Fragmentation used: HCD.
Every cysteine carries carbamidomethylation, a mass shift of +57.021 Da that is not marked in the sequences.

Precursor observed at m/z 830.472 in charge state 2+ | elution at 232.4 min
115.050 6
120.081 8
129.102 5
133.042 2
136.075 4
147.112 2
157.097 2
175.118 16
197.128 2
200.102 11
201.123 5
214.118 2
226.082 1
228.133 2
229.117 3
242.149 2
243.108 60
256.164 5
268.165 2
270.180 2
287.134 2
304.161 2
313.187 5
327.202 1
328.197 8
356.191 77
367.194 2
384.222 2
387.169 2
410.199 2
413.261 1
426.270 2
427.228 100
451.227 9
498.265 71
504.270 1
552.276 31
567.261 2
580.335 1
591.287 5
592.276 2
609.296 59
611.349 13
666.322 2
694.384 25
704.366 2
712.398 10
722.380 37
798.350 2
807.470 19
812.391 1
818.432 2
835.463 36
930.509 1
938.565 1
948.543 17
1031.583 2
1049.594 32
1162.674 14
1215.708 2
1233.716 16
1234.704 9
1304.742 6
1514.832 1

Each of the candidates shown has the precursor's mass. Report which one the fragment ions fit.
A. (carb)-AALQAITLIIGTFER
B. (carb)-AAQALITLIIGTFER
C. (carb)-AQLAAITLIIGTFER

Choice C, (carb)-AQLAAITLIIGTFER. b and y ions matched: 17 for A, 15 for B and 20 for C.

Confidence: 99%
Labelled peaks:
| m/z | ion |
|---|---|
| 427.23 | b4 |
| 356.19 | b3 |
| 498.27 | b5 |
| 243.11 | b2 |
| 609.30 | y5 |
| 722.38 | y6 |
| 835.46 | y7 |
| 1049.59 | y9 |
| 552.28 | y4 |
| 694.38 | b7-H2O |
| 807.47 | b8-H2O |
| 948.54 | y8 |
| 1233.72 | y11 |
| 175.12 | y1 |
| 1162.67 | y10 |
| 611.35 | b6 |
| 712.40 | b7 |
| 451.23 | y3 |
| 120.08 | immonium F |
| 328.20 | a3 |
| 115.05 | b1 |
| 1304.74 | y12 |
| 591.29 | y5-H2O |
| 313.19 | QLA internal |
| 256.16 | LAA internal |
| 304.16 | y2 |
| 384.22 | QLAA internal |
| 1031.58 | y9-H2O |
| 818.43 | y7-NH3 |
| 1215.71 | y11-H2O |
| 287.13 | y2-NH3 |
| 242.15 | QL internal |
| 704.37 | y6-H2O |
| 410.20 | b4-NH3 |
| 226.08 | b2-NH3 |
| 938.57 | b9 |